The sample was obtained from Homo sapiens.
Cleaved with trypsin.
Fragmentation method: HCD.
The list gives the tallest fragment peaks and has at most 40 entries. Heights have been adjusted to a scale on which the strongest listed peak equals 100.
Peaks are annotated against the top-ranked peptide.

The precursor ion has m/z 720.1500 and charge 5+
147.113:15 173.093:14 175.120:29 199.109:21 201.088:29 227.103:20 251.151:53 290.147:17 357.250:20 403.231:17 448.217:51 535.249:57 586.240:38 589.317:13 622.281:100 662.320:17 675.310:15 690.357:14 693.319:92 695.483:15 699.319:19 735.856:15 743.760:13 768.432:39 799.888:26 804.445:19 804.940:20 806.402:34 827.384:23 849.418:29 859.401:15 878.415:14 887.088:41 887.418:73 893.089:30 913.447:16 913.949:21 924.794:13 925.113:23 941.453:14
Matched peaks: y(1) +R at 175.12; y(2) +D at 290.15; y(4) +GT at 448.22; y(5) +S at 535.25; y(6) +S at 622.28; y(7) +A at 693.32; y(8) +L at 806.40; b(2) +LH at 251.15; b(11)++ at 662.32; b(12)++ +F at 735.86; b(13)++ +Q at 799.89; b(14)++ +V at 849.42; b(15)++ +Q at 913.45; y(7)-H2O at 675.31; b(15)++ M+1 at 913.95
What it could be:
1. LHSFESHKDEIFQVQWSPHN(+0.98)ETILASSGTDR (65%)
2. LHSFESHKDEIFQVQ(+0.98)WSPHNETILASSGTDR (15%)
3. LHSFESHKDEIFQVQWSPHNETILASSGTDR picked at isotope +1 (10%)
Species: Homo sapiens